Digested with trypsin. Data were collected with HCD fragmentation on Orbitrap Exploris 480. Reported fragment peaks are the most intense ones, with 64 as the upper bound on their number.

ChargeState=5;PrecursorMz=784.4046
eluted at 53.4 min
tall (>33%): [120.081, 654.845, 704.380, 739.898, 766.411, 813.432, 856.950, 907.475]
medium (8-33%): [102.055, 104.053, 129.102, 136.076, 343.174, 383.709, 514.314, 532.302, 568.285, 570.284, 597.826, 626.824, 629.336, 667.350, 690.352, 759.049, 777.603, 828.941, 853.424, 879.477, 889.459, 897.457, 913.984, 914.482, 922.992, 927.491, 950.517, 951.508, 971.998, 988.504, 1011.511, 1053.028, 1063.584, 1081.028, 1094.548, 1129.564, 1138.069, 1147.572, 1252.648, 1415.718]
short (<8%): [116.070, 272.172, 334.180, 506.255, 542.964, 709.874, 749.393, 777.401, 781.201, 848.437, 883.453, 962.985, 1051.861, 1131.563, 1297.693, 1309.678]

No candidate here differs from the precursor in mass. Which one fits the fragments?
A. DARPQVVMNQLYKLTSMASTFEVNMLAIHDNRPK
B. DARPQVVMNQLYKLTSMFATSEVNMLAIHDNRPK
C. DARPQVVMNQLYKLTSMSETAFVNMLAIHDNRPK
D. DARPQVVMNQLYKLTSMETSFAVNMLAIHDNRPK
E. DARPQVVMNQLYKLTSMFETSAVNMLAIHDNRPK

D, DARPQVVMNQLYKLTSMETSFAVNMLAIHDNRPK.

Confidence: firm, 99%
Ion assignments: 514.314 is y4, 629.336 is y5, 879.477 is y7, 950.517 is y8, 1063.584 is y9, 532.302 is y9 2+, 597.826 is y10 2+, 654.845 is y11 2+, 704.380 is y12 2+, 739.898 is y13 2+, 813.432 is y14 2+, 856.950 is y15 2+, 907.475 is y16 2+, 971.998 is y17 2+, 1081.028 is y19 2+, 1131.563 is y20 2+, 889.459 is y23 3+, 343.174 is b3, 568.285 is b5, 667.350 is b6, 334.180 is b6 2+, 766.411 is b7, 383.709 is b7 2+, 897.457 is b8, 1011.511 is b9, 506.255 is b9 2+, 570.284 is b10 2+, 1252.648 is b11, 626.824 is b11 2+, 1415.718 is b12, 828.941 is b14 2+, 922.992 is b16 2+, 988.504 is b17 2+, 1053.028 is b18 2+, 129.102 is y1-H2O, 848.437 is y15-NH3 2+, 962.985 is y17-H2O 2+, 749.393 is b7-NH3, 913.984 is b16-H2O 2+, 914.482 is b16-NH3 2+, 1094.548 is b19-H2O 2+, 1138.069 is b20-H2O 2+, 102.055 is imm. E, 104.053 is imm. M, 120.081 is imm. F, 136.076 is imm. Y